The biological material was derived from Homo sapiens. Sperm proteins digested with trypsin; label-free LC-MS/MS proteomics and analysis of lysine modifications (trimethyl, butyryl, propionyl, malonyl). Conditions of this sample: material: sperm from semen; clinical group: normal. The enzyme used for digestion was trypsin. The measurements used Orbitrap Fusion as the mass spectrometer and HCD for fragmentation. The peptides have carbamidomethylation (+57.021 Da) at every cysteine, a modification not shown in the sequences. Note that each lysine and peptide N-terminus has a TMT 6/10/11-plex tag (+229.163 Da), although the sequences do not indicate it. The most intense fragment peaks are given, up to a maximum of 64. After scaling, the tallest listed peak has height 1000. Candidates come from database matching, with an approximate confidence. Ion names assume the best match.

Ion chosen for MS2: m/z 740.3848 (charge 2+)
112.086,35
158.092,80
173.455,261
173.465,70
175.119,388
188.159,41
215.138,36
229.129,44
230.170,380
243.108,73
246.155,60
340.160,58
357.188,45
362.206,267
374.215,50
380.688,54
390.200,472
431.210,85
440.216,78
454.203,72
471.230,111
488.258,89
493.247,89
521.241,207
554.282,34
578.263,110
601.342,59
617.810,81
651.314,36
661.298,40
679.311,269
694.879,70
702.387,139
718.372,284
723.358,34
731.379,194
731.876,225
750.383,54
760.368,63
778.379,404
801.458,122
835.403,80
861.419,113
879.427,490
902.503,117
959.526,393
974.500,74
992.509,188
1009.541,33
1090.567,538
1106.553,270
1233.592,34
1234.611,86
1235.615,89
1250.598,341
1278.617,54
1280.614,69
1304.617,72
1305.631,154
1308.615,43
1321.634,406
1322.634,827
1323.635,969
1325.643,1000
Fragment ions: 175.119 = y1, 246.155 = y2, 374.215 = y3, 488.258 = y4, 601.342 = y5, 702.387 = y6, 801.458 = y7, 902.503 = y8, 959.526 = y9, 1090.567 = y10, 390.200 = b1, 521.241 = b2, 578.263 = b3, 679.311 = b4, 778.379 = b5, 879.427 = b6, 992.509 = b7, 1106.553 = b8, 1234.611 = b9, 158.092 = y1-NH3, 229.129 = y2-NH3, 357.188 = y3-NH3, 471.230 = y4-NH3, 661.298 = b4-H2O, 760.368 = b5-H2O, 861.419 = b6-H2O, 974.500 = b7-H2O, 362.206 = a1, 493.247 = a2, 651.314 = a4, 750.383 = a5, 731.379 = precursor-H2O^2, 731.876 = precursor-NH3^2, 215.138 = int(TL), 243.108 = int(NQ), 112.086 = R-NH3 immonium, 230.170 = whole tag, 1235.615 = b9 isotope
Matches:
  CMGTVTLNQAR	99%
Elemental formula: C57[13C]4H107N18[15N]O19S2
Mass error: +0.9 ppm
Share of listed intensity explained: 55%
Cleavages seen: 10 of 10